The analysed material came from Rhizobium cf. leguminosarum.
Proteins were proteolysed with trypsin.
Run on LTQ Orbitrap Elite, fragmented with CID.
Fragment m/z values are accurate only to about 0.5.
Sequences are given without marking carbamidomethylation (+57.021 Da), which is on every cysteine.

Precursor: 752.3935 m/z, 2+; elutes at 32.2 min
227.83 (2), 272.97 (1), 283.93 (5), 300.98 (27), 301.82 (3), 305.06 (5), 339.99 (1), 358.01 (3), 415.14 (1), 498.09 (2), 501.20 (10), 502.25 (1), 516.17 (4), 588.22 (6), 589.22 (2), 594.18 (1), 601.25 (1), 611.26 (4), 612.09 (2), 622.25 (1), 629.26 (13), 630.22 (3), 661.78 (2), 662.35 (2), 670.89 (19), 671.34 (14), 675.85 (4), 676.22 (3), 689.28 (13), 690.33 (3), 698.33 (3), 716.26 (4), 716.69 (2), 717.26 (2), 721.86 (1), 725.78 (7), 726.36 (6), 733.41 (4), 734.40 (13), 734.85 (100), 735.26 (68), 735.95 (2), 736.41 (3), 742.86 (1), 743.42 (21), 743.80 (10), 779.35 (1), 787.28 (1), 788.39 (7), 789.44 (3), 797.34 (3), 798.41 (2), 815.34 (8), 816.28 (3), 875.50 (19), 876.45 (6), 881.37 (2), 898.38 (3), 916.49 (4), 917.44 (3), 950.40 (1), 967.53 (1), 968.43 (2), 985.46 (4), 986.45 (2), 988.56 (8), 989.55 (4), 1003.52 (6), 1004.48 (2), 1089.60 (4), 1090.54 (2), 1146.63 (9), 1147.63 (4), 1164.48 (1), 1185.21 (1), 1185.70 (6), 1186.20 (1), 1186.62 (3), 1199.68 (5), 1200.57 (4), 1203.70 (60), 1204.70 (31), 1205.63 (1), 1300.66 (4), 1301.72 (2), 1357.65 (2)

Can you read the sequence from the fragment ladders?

Neutral precursor mass: 1502.772 Da, from m/z 752.3935 at charge 2+.

For the y series, read from the C-terminus and start from water plus a proton (19.018):
y? 305.06: +286.04 = a gap, left open
y? 501.20: +196.14 = a gap that may be P + V (this step gives no order)
y? 588.22: +87.02 = S
y? 689.28: +101.06 = T
y? 788.39: +99.11 = V
y? 875.50: +87.11 = S
y? 988.56: +113.06 = L/I
y? 1089.60: +101.04 = T
y? 1146.63: +57.03 = G
y? 1203.70: +57.07 = G
The whole peptide (MH+) lies 300.08 above the last y ion, matching a gap that may be H + Y, or N + W (this step gives no order)

Starting from a proton (1.007), the b series reads from the N-terminus:
b2 300.98: +299.97 = a gap that may be H + Y, or N + W (this step gives no order)
b3 358.01: +57.03 = G
b5 516.17: +158.16 = a gap that may be A + S, or G + T (this step gives no order)
b6 629.26: +113.09 = L/I
b7 716.26: +87.00 = S
b8 815.34: +99.08 = V
b9 916.49: +101.15 = T
b10 1003.52: +87.03 = S
b12 1199.68: +196.16 = a gap that may be P + V (this step gives no order)
b13 1300.66: +100.98 = T
b14 1357.65: +56.99 = G
Mass difference, last b ion to MH+ minus H2O: 128.12 = K/Q

Partial sequence: <gap 299.97>GGTLSVTS<gap 196.16>TG(K/Q). L stands for leucine or isoleucine, which have the same mass.

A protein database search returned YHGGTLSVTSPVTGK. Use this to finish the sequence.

The gap of 299.97 is YH, calculated 300.122.
The gap of 196.16 is PV, calculated 196.121.
The whole peptide comes to 1502.773 Da, against 1502.772 measured.

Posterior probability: 99%
Fragment matches: 300.98 b(2), 305.06 y(3), 358.01 b(3), 501.20 y(5), 502.25 y(5) 13C, 516.17 b(5), 588.22 y(6), 589.22 y(6) 13C, 611.26 b(6)-18, 612.09 b(6)-18 13C, 629.26 b(6), 630.22 b(6) 13C, 670.89 y(14)^2, 689.28 y(7), 690.33 y(7) 13C, 698.33 b(7)-18, 716.26 b(7), 743.42 parent-18^2, 788.39 y(8), 789.44 y(8) 13C, 797.34 b(8)-18, 798.41 b(8)-18 13C, 815.34 b(8), 816.28 b(8) 13C, 875.50 y(9), 876.45 y(9) 13C, 898.38 b(9)-18, 916.49 b(9), 985.46 b(10)-18, 986.45 b(10)-18 13C, 988.56 y(10), 989.55 y(10) 13C, 1003.52 b(10), 1004.48 b(10) 13C, 1089.60 y(11), 1090.54 y(11) 13C, 1146.63 y(12), 1147.63 y(12) 13C, 1185.70 y(13)-18, 1199.68 b(12), 1200.57 b(12) 13C, 1203.70 y(13), 1204.70 y(13) 13C, 1300.66 b(13), 1301.72 b(13) 13C, 1357.65 b(14)